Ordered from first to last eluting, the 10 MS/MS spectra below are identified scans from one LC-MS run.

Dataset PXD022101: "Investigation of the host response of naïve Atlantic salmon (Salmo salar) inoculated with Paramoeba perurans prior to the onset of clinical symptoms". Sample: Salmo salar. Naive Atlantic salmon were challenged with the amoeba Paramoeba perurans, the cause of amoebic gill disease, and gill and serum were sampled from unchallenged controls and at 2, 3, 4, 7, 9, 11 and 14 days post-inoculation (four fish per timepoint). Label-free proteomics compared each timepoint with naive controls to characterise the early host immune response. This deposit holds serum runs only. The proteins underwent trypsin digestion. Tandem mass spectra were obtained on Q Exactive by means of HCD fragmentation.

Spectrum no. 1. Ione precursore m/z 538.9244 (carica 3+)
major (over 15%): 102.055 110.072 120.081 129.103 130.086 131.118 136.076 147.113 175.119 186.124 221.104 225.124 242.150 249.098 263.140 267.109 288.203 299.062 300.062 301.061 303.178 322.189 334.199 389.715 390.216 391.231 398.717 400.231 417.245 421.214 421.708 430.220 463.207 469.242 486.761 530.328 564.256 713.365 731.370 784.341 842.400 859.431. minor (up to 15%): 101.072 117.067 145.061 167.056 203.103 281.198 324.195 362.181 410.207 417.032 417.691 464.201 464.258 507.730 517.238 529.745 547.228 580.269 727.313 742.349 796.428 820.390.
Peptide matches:
* GKISTTENGYTC(cam)QR (confident, 99%)
Explained peaks:
- 564.256: y4+
- 136.076: immonium Y
- 175.119: y1+
- 186.124: b2+
- 463.207: y3+
- 102.055: immonium E
- 303.178: y2+
- 784.341: y6+
- 727.313: y5+
- 101.072: immonium Q
- 547.228: y4-NH3+
- 281.198: b3-H2O+

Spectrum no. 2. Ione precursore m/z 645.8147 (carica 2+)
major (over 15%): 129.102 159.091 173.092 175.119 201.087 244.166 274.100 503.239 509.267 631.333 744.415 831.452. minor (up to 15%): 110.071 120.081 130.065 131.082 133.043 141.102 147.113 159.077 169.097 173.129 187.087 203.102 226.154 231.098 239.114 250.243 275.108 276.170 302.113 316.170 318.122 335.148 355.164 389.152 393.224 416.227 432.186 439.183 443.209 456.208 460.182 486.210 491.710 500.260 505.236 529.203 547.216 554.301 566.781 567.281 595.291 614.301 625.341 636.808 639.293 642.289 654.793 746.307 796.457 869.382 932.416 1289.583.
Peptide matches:
* TGDWSIKPAC(cam)R (confident, 99%)
Explained peaks:
- 503.239: y4+
- 159.091: immonium W
- 631.333: y5+
- 831.452: y7+
- 274.100: b3+
- 744.415: y6+
- 175.119: y1+
- 509.267: y8++
- 486.210: y4-NH3+
- 159.077: b2+
- 432.186: a4+
- 529.203: b5-H2O+
- 169.097: PA internal
- 141.102: PA-CO internal
- 416.227: y7++
- 614.301: y5-NH3+
- 547.216: b5+
- 302.113: DW internal
- 636.808: p-H2O++
- 595.291: y10++
- 318.122: y2-NH3+
- 226.154: KP internal
- 131.082: a2+
- 567.281: y9++ isotope
- 460.182: b4+
- 316.170: y5++
- 566.781: y9++
- 500.260: y8-H2O++
- 335.148: y2+
- 642.289: b6-H2O+
- 133.043: immonium C(cam)

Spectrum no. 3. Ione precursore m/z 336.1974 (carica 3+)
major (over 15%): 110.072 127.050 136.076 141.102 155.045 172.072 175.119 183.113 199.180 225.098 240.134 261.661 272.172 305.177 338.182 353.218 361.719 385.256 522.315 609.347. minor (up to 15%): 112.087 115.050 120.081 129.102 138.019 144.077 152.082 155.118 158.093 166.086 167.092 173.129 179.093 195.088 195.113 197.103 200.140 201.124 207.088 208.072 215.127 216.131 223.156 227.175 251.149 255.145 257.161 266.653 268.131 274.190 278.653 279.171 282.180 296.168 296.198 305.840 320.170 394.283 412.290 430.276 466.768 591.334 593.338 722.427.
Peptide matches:
* GNIISHLPR (confident, 99%)
Explained peaks:
- 305.177: y5++
- 261.661: y4++
- 385.256: y3+
- 272.172: y2+
- 609.347: y5+
- 225.098: SH internal
- 183.113: IS-H2O internal
- 175.119: y1+
- 172.072: b2+
- 155.045: b2-NH3+
- 361.719: y6++
- 110.072: immonium H
- 522.315: y4+
- 199.180: II-CO internal
- 338.182: ISH internal
- 296.168: y5-H2O++
- 173.129: IS-CO internal
- 251.149: HL internal
- 197.103: SH-CO internal
- 466.768: y8-NH3++
- 223.156: HL-CO internal
- 255.145: y2-NH3+
- 722.427: y6+
- 320.170: ISH-H2O internal
- 207.088: SH-H2O internal
- 158.093: y1-NH3+
- 227.175: II internal
- 201.124: IS internal
- 257.161: a3+
- 268.131: b3-NH3+
- 591.334: y5-H2O+
- 112.087: immonium R-NH3
- 144.077: a2+

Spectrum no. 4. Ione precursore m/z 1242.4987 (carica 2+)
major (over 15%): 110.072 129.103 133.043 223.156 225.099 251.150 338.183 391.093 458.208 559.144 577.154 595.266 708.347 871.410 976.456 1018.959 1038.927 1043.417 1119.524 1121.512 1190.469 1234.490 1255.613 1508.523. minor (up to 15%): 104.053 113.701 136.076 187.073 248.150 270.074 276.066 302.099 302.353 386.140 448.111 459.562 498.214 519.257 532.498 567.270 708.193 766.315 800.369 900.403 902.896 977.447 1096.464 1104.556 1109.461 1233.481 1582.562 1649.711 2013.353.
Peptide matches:
* C(cam)DDGEMQYEDHKPIC(cam)SHLYS (fairly confident, 90%)
Explained peaks:
- 976.456: y8+
- 110.072: immonium H
- 391.093: b3+
- 577.154: b5+
- 133.043: a1+
- 708.347: PIC(cam)SHL internal
- 595.266: PIC(cam)SH internal
- 1508.523: b12+
- 338.183: SHL internal
- 559.144: b5-H2O+
- 458.208: PIC(cam)S internal
- 1018.959: y16++
- 1038.927: y17-NH3++
- 1104.556: y9+
- 448.111: b4+
- 276.066: b2+
- 766.315: y6+
- 498.214: IC(cam)SH internal
- 708.193: b6+
- 1233.481: p-H2O++
- 302.099: DGE internal
- 1096.464: y18-NH3++
- 104.053: immonium M
- 519.257: y4+
- 136.076: immonium Y

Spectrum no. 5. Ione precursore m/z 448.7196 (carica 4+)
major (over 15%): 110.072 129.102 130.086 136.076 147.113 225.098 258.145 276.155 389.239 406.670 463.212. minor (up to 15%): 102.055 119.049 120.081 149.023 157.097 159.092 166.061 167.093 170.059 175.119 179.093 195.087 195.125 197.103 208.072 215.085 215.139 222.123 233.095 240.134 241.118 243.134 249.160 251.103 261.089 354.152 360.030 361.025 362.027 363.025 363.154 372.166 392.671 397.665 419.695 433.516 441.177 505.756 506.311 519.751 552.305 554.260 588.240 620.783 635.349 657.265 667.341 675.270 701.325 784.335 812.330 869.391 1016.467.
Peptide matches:
* SHFSSEHLLSDYLEK (confident, 99%)
Explained peaks:
- 136.076: immonium Y
- 225.098: b2+
- 406.670: b7++
- 258.145: y2-H2O+
- 129.102: y1-H2O+
- 147.113: y1+
- 389.239: y3+
- 110.072: immonium H
- 276.155: y2+
- 130.086: y1-NH3+
- 463.212: b8++
- 372.166: b3+
- 620.783: b11++
- 215.139: LE-CO internal
- 552.305: y4+
- 120.081: immonium F
- 675.270: b6+
- 812.330: b7+
- 554.260: b10-H2O++
- 197.103: a2+
- 519.751: b9++
- 243.134: LE internal
- 195.125: y3++
- 102.055: immonium E
- 657.265: b6-H2O+
- 397.665: b7-H2O++
- 784.335: a7+

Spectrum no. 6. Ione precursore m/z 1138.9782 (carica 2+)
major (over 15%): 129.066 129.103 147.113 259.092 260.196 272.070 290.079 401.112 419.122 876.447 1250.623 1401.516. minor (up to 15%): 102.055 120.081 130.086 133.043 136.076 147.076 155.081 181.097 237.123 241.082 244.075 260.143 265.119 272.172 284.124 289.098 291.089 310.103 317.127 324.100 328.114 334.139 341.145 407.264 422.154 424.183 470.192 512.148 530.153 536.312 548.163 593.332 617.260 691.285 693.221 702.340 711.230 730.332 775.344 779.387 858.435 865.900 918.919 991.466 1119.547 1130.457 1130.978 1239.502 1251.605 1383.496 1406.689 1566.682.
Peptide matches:
* EC(cam)EEYC(cam)GVMKDPGEGEFLK (confident, 99%)
Explained peaks:
- 876.447: y8+
- 272.070: b2-H2O+
- 129.103: y1-H2O+
- 401.112: b3-H2O+
- 259.092: EE internal
- 147.113: y1+
- 419.122: b3+
- 1401.516: b11+
- 1250.623: y11+
- 260.196: y2+
- 290.079: b2+
- 593.332: y5+
- 130.086: y1-NH3+
- 407.264: y3+
- 120.081: immonium F
- 530.153: b4-H2O+
- 102.055: a1+
- 1406.689: y13+
- 991.466: y9+
- 136.076: immonium Y
- 284.124: PGE internal
- 1130.457: p-NH3++
- 317.127: C(cam)GV internal
- 548.163: b4+
- 334.139: GEF internal
- 241.082: EE-H2O internal
- 133.043: immonium C(cam)
- 422.154: EEY internal
- 1119.547: y10+
- 1383.496: b11-H2O+
- 324.100: YC(cam) internal
- 536.312: y4+
- 858.435: y8-H2O+
- 341.145: PGEG internal
- 711.230: b5+
- 779.387: y7+
- 617.260: PGEGEF internal
- 260.143: MK internal
- 155.081: PG internal
- 693.221: b5-H2O+
- 775.344: y14-NH3++

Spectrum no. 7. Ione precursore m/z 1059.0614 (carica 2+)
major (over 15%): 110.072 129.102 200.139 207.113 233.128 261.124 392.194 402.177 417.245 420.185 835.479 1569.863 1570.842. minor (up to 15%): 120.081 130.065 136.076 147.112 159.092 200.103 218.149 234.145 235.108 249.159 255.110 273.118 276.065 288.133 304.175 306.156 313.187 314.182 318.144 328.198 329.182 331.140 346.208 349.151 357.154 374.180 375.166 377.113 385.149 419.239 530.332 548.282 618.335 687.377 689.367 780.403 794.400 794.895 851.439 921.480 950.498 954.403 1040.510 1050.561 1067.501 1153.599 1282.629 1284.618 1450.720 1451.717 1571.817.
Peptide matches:
* SFGGAKPYIFVDPAHIAQAK (confident, 99%)
Explained peaks:
- 129.102: y1-H2O+
- 835.479: y8+
- 420.185: b5+
- 110.072: immonium H
- 417.245: y4+
- 402.177: b5-H2O+
- 261.124: PY internal
- 207.113: a2+
- 200.139: y2-H2O+
- 392.194: a5+
- 233.128: PY-CO internal
- 331.140: b4-H2O+
- 235.108: b2+
- 120.081: immonium F
- 136.076: immonium Y
- 950.498: y9+
- 349.151: b4+
- 618.335: PAHIAQ internal
- 306.156: PAH internal
- 548.282: b6+
- 314.182: GGAK internal
- 419.239: PAHI internal
- 530.332: y5+
- 218.149: y2+
- 313.187: IAQ internal
- 794.895: b15++ isotope
- 200.103: AQ internal
- 329.182: y3-NH3+
- 794.400: b15++
- 346.208: y3+
- 921.480: b9+
- 147.112: y1+
- 328.198: y3-H2O+

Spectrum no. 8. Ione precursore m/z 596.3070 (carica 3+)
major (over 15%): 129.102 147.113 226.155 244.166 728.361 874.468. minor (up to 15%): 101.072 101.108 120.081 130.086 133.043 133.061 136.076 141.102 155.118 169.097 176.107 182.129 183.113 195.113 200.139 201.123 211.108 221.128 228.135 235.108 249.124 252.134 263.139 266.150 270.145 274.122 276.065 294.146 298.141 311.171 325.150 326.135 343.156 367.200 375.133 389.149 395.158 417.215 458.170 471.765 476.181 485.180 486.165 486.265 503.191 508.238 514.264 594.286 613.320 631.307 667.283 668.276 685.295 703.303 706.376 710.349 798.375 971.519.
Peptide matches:
* QVDC(cam)LSLPPATFVDPK (confident, 99%)
Explained peaks:
- 244.166: y2+
- 129.102: y1-H2O+
- 147.113: y1+
- 226.155: y2-H2O+
- 874.468: y8+
- 343.156: b3+
- 631.307: PATFVD internal
- 971.519: y9+
- 120.081: immonium F
- 685.295: b6-H2O+
- 183.113: LS-H2O internal
- 486.265: y9++
- 276.065: DC(cam) internal
- 130.086: y1-NH3+
- 133.043: immonium C(cam)
- 221.128: TF-CO internal
- 270.145: PAT internal
- 200.139: a2+
- 201.123: LS internal
- 266.150: PPA internal
- 101.072: a1+
- 367.200: PPAT internal
- 249.124: TF internal
- 169.097: PA internal
- 211.108: b2-NH3+
- 417.215: PATF internal
- 252.134: PAT-H2O internal
- 389.149: DC(cam)L internal
- 325.150: b3-H2O+
- 486.165: b4-NH3+
- 375.133: VDC(cam) internal
- 514.264: PPATF internal
- 503.191: b4+
- 228.135: b2+
- 476.181: DC(cam)LS internal
- 798.375: b7-H2O+
- 326.135: b3-NH3+
- 703.303: b6+
- 706.376: y6+
- 274.122: C(cam)L internal
- 101.108: immonium K
- 141.102: PA-CO internal
- 195.113: PP internal
- 485.180: b4-H2O+

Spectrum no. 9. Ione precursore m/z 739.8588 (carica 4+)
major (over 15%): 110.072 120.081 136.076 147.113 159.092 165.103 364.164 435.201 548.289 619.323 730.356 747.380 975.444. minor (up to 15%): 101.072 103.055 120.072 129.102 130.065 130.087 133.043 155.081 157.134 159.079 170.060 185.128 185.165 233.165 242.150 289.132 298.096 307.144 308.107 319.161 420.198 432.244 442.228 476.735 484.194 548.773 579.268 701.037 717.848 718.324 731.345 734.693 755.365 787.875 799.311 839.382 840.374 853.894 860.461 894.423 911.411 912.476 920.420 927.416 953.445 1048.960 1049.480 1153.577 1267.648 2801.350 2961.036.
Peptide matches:
* HC(cam)VSLGANLASVHSSADDQFLQAIAGC(cam)K (confident, 99%)
Explained peaks:
- 120.081: immonium F
- 435.201: y4+
- 619.323: y6+
- 147.113: y1+
- 975.444: b19++
- 110.072: immonium H
- 747.380: y7+
- 364.164: y3+
- 548.289: y5+
- 730.356: y7-NH3+
- 130.087: y1-NH3+
- 298.096: b2+
- 839.382: b8+
- 129.102: y1-H2O+
- 860.461: y8+
- 307.144: y2+
- 242.150: LQ internal
- 853.894: b17++
- 101.072: immonium Q
- 1048.960: b20++
- 911.411: b18++
- 476.735: b9++
- 133.043: immonium C(cam)
- 579.268: b5-H2O+
- 157.134: LA-CO internal
- 185.128: LA internal
- 420.198: b8++
- 2801.350: y27-H2O+
- 289.132: y2-H2O+
- 484.194: b4+
- 787.875: b16-NH3++
Likely also present: SADMQHLGILGPMIHADIGDK, 3+, precursor 740.37. Ions: y3+ 319.161, y4+ 432.244, y7+ 755.365, b9+ 953.445

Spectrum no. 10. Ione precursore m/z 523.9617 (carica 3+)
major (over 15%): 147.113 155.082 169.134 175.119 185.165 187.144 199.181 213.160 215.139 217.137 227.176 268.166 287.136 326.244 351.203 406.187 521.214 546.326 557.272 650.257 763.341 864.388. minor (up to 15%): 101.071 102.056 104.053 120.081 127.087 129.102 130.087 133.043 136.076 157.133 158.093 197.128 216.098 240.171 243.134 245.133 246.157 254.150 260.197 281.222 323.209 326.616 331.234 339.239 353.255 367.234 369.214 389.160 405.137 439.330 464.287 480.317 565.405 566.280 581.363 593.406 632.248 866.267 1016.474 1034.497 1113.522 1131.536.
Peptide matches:
* VLILPGLTLEDC(cam)AR (confident, 99%)
Explained peaks:
- 650.257: y5+
- 185.165: a2+
- 213.160: b2+
- 406.187: y3+
- 521.214: y4+
- 187.144: LT-CO internal
- 763.341: y6+
- 155.082: PG internal
- 326.244: b3+
- 557.272: y10-H2O++
- 268.166: LPG internal
- 175.119: y1+
- 864.388: y7+
- 199.181: LI-CO internal
- 227.176: LI internal
- 215.139: LT internal
- 632.248: y5-H2O+
- 369.214: PGLT internal
- 1034.497: y9+
- 246.157: y2+
- 439.330: b4+
- 593.406: b6+
- 102.056: immonium E
- 566.280: y10++
- 243.134: LE internal
- 197.128: LT-H2O internal
- 127.087: PG-CO internal
- 389.160: y3-NH3+
- 133.043: immonium C(cam)
- 158.093: y1-NH3+
- 565.405: a6+